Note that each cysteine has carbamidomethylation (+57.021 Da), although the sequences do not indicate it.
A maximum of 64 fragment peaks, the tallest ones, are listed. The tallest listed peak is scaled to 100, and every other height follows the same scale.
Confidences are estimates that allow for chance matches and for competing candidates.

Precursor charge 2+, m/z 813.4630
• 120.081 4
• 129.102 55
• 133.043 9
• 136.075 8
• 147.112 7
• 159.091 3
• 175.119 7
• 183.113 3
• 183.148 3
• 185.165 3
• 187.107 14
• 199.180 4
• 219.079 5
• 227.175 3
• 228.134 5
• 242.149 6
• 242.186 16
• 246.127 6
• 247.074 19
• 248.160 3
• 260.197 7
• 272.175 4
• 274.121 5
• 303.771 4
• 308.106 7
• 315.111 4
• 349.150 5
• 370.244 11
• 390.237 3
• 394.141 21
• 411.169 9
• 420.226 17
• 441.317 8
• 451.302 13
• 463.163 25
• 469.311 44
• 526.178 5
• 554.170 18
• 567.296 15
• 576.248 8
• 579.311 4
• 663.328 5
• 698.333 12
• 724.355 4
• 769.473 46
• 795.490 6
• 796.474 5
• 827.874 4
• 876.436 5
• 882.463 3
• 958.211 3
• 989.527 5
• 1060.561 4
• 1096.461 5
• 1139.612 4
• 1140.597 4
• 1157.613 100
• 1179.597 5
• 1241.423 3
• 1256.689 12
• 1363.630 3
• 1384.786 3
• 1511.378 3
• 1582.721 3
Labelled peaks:
y1 +K: 147.112
y2 +T: 248.160
y6: 663.328
y8 +NV: 876.436
y9 +I: 989.527
y10 +A: 1060.561
y11 +P: 1157.613
y11^2: 579.311
y12 +V: 1256.689
y13 +K: 1384.786
b3 +GAL: 242.149
b4 +K: 370.244
b5 +V: 469.311
y1-H2O: 129.102
y11-H2O: 1139.612
y11-NH3: 1140.597
b5-H2O: 451.302
a5: 441.317
First choice: GALKVPAINVNDSVTK - firm
Mods: none
Formula: C71H124N20O23
Calculated monoisotopic mass: 1624.9148 Da
Backbone bonds with an ion: 9 of 15
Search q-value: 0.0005
Protein match: Adenosylhomocysteinase (LOC116299112, A0A6P8I4X0)
Protein positions: 174-189
Neutral mass: 1624.911 Da
Stretches of unproven order: G1-L3, N9-V10, N11-V14

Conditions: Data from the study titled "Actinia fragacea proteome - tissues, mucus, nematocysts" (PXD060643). Organism of origin: Actinia fragacea. Experimental condition: material: nematocysts; extract: SDT buffer protein extract, trypsin digest. Proteolysis: trypsin. The mass spectrometer was Q Exactive HF.